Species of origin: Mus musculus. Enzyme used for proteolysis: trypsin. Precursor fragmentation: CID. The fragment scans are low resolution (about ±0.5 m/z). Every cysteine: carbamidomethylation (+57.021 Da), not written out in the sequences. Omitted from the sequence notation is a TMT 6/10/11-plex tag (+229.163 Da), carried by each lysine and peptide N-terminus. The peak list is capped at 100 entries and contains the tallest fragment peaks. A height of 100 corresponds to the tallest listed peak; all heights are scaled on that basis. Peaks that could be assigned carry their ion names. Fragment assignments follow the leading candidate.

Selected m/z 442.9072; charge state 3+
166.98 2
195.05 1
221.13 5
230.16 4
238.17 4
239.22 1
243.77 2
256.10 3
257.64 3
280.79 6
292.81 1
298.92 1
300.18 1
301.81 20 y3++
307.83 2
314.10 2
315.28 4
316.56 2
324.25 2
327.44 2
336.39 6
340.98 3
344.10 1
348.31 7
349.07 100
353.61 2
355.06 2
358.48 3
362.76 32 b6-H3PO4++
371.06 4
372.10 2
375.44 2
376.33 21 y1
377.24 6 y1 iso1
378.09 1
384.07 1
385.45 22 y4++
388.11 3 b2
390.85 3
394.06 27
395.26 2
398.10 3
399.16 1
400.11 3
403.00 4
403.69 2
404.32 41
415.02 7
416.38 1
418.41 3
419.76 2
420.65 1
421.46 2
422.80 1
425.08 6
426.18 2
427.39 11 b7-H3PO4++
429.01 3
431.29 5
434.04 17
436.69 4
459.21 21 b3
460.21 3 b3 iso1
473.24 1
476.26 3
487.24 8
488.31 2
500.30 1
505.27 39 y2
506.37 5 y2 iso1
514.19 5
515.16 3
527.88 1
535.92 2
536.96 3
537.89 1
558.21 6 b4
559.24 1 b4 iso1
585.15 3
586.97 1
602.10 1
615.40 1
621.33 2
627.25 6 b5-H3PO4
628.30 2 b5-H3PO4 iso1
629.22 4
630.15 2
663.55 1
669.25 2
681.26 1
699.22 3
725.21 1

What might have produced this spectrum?
- ASAVS[+79.9663]PEK (prob. 0.99)

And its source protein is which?
Treacle protein (Tcof1, O08784), residues 1212 to 1219.

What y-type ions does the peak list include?
y1, y2, y3 and y4.